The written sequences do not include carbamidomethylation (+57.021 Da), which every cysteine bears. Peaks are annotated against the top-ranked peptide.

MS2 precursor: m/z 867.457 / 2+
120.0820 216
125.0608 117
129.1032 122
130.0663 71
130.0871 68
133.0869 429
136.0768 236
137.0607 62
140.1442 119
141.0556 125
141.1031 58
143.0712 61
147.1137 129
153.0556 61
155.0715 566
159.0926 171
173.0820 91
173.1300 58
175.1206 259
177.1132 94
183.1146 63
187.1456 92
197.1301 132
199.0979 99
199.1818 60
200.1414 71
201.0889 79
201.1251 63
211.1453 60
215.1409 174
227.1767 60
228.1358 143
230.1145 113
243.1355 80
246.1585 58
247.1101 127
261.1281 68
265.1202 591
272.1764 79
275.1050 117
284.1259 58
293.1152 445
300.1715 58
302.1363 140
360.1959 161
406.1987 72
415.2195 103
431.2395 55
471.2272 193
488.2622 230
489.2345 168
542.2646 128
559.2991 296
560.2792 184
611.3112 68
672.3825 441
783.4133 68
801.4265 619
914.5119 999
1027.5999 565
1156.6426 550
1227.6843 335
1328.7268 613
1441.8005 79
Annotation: y1-18 129.1032 | y1-17 130.0871 | y1 147.1137 | a2 215.1409 | b2 243.1355 | b4 415.2195 | b8 914.5119 | b9 1027.5999
Candidates, best first:
  EIATQKSRLSESQEK, probability 90%
Modified residues: none
Calculated mass: 1732.8955 Da
Intensity explained: 19%
Bond coverage: 5 of 14
Protein match: Utrophin (UTRN, P46939)
Position in protein: 1112-1126
Protein's organism: Homo sapiens

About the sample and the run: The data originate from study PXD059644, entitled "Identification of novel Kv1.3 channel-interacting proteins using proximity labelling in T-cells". Source organism: Homo sapiens. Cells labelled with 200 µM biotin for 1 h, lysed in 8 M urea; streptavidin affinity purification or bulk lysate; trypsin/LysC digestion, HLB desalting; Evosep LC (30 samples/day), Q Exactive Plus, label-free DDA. Conditions of this sample: strain: Jurkat clone E6-1; material: cells; medium: RPMI-1640 with 10% FBS. The sample was digested using trypsin. Fragment peaks have been charge-reduced to 1+ wherever their charge could be determined.